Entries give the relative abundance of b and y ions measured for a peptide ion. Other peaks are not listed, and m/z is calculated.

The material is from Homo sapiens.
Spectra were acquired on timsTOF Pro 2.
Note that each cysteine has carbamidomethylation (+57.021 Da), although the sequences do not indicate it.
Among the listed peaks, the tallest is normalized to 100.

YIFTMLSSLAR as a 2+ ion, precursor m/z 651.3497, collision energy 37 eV
* "246.156","10" y2+
* "277.155","43" b2+
* "359.240","14" y3+
* "424.223","21" b3+
* "446.272","15" y4+
* "525.271","15" b4+
* "533.304","41" y5+
* "646.388","80" y6+
* "656.311","4" b5+
* "769.395","8" b6+
* "777.429","52" y7+
* "878.476","70" y8+
* "1025.545","100" y9+
* "1138.629","6" y10+

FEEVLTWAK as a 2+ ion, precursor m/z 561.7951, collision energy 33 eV
* "404.229","59" y3+
* "406.161","100" b3+
* "618.361","59" y5+
* "717.429","59" y6+
* "846.472","50" y7+
* "975.515","90" y8+

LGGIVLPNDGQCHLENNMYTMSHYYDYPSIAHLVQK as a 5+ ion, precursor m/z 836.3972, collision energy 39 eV
* "228.134","42" b3+
* "275.171","36" y2+
* "312.695","10" y5++
* "341.218","87" b4+
* "348.214","17" y6++
* "374.240","24" y3+
* "404.756","36" y7++
* "440.287","100" b5+
* "487.324","46" y4+
* "496.798","32" y9++
* "553.371","81" b6+
* "578.330","60" y10++
* "624.383","44" y5+
* "635.843","25" y11++
* "650.424","10" b7+
* "695.420","54" y6+
* "717.375","38" y12++
* "764.466","17" b8+
* "798.906","27" y13++
* "808.504","19" y7+
* "859.420","28" b16++
* "867.436","12" y14++
* "879.493","15" b9+
* "895.536","23" y8+
* "910.952","28" y15++
* "916.441","10" b17++
* "976.472","28" y16++
* "981.962","11" b18++
* "992.589","48" y9+
* "1026.996","20" y17++
* "1108.528","28" y18++
* "1155.652","13" y10+
* "1174.048","16" y19++
* "1179.537","6" b21++
* "1223.053","18" b22++
* "1224.604","24" b12+
* "1231.069","14" y20++
* "1270.679","11" y11+
* "1288.091","12" y21++
* "1352.612","24" y22++
* "1409.154","9" y23++
* "1433.742","14" y12+
* "1477.684","24" y24++